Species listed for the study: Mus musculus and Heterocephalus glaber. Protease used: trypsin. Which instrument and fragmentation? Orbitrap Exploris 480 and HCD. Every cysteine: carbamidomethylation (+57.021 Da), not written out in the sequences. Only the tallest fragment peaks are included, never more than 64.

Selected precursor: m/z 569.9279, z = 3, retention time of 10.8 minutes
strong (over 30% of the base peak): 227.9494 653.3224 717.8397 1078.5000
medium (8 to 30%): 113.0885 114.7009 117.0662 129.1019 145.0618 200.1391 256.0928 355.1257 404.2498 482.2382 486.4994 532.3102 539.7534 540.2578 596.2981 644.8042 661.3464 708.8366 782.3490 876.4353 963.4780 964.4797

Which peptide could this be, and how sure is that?
1. GSEENLDSSQEQKEK	0.99

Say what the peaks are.
ion	m/z
y9	1078.5000
y12++	717.8397
y11++	653.3224
y10++	596.2981
y8++	482.2382
y8 iso1	964.4797
y8	963.4780
y7	876.4353
y9++ iso1	540.2578
a2	117.0662
y12-H2O++	708.8366
b3-H2O	256.0928
y3	404.2498
y11-NH3++	644.8042
y13++	782.3490
y5	661.3464
y4	532.3102
y9++	539.7534
y1-H2O	129.1019
b2	145.0618

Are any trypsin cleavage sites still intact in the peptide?
Count: 1. Location: after K13.

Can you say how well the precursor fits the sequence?
The expected m/z is 569.9271, making the error +1.4 ppm.

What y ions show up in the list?
y3, y4, y5, y7, y8, y9, y10, y11, y12 and y13.

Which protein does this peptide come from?
Alpha-adducin (Add1, A0AAX6T3R2, Heterocephalus glaber), residues 647 to 661.